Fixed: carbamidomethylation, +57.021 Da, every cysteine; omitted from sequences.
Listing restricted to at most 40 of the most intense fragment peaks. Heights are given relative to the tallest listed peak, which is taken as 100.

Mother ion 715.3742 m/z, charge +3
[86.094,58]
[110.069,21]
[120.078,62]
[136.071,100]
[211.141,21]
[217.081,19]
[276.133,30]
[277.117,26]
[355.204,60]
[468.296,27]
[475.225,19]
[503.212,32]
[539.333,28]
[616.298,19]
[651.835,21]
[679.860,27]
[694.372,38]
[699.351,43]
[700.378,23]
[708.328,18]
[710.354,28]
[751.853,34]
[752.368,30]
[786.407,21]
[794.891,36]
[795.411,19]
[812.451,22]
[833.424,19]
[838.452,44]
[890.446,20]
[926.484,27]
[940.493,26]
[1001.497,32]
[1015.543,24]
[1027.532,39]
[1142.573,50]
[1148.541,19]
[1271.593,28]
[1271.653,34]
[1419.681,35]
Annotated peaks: 694.372 y6, 1001.497 y9 +YGS, 1148.541 y10 +F, 679.860 y12^2 +PL, 503.212 b4, 616.298 b5 +L, 786.407 b7 +GI, 812.451 y15-H2O^2, 86.094 imm. L/I
Top candidate: (-17.03)-QLDYLGIPLFYGSGLTEFK
ID confidence: 0.90
PTMs: cyclisation to pyroglutamate on the N-terminus
Formula: C104H150N20O29
Monoisotopic mass: 2143.0878 Da
Error: +6.1 ppm
Share of listed intensity explained: 21%
Cleavages seen: 6 of 18
From protein: Serine/threonine-protein kinase VRK2 (VRK2, Q86Y07)
Location: 94-112

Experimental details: Derived from Homo sapiens. The sample: material: induced pluripotent stem cells; strain: 32R1-P32. The digestion used trypsin. The instrument used was TripleTOF 5600.